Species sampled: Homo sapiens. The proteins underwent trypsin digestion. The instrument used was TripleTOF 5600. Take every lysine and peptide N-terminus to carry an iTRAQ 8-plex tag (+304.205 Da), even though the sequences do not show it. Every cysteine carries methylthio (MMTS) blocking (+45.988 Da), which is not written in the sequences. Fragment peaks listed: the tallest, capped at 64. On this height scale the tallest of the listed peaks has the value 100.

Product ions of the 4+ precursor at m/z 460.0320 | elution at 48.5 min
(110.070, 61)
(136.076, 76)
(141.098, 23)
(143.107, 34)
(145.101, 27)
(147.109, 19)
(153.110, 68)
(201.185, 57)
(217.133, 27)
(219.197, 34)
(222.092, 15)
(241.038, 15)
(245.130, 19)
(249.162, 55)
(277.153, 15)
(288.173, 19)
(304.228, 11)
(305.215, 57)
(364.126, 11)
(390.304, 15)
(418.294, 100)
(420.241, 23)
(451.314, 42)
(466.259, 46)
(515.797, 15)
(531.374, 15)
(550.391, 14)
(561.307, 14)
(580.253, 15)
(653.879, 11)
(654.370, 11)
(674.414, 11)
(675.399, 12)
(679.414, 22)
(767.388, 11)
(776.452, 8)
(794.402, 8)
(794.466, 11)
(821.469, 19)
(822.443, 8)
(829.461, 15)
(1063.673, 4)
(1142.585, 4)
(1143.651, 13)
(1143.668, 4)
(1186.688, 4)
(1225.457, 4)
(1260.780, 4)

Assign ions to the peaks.
mz,ion
451.314,y1
550.391,y2
794.466,y4
466.259,y5++
515.797,y6++
1143.668,y7
653.879,y8++
418.294,b1
531.374,b2
776.452,y4-H2O
390.304,a1
110.070,Imm-H
136.076,Imm-Y
305.215,whole tag

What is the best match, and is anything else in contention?
IIYIVHDEVK
Reliability: 0.99

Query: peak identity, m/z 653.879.
For m/z 653.879, the assignment is y8++: the last 8 residues (YIVHDEVK), charge 2+.

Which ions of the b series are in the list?
b1 and b2.